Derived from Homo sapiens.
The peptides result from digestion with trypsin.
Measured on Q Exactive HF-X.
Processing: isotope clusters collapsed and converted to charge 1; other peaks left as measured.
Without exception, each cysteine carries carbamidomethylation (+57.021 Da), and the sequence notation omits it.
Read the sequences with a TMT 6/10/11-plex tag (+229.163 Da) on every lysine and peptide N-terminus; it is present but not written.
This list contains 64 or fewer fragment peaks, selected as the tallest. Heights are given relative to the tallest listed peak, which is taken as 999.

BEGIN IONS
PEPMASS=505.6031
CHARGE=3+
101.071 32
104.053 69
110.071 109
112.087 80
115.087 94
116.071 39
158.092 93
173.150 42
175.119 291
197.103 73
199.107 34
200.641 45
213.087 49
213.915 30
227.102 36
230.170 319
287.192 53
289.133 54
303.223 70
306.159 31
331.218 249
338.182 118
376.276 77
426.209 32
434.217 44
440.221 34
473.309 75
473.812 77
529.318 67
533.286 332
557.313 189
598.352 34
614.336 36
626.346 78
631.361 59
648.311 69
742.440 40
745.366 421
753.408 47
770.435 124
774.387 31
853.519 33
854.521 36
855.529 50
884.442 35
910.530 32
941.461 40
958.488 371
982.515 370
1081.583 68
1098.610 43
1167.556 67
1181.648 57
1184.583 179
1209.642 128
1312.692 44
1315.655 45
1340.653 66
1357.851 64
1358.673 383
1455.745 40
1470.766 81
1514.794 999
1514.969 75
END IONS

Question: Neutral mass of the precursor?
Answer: In daltons, 1513.787, from (m/z − 1.00728) × 3.

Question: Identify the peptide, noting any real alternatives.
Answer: TPEGRPDVQMR
Chance of being right: 99%

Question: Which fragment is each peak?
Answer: 1514.794 -> precursor; 745.366 -> y6; 958.488 -> y8; 982.515 -> b7; 533.286 -> y4; 230.170 -> whole tag; 175.119 -> y1; 331.218 -> b1; 557.313 -> b3; 1184.583 -> y10; 1209.642 -> b9; 770.435 -> b5; 158.092 -> y1-NH3; 112.087 -> immonium R-NH3; 303.223 -> a1; 104.053 -> immonium M; 648.311 -> y5; 1081.583 -> b8; 1167.556 -> y10-NH3; 529.318 -> a3; 1181.648 -> a9; 289.133 -> y2-NH3; 213.087 -> internal PD; 753.408 -> b5-NH3; 434.217 -> y3; 742.440 -> a5; 941.461 -> y8-NH3; 227.102 -> internal PE; 614.336 -> b4; 884.442 -> y7-NH3; 199.107 -> internal PE-CO; 101.071 -> immonium Q; 426.209 -> internal GRPD; 306.159 -> y2

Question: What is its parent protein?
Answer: Polypeptide N-acetylgalactosaminyltransferase 4 (GALNT4, Q8N4A0), residues 553 to 563.

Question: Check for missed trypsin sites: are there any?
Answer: Missed sites: 0.

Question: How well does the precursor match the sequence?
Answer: The mass error is 0.0 ppm, as the calculated m/z is 505.6031.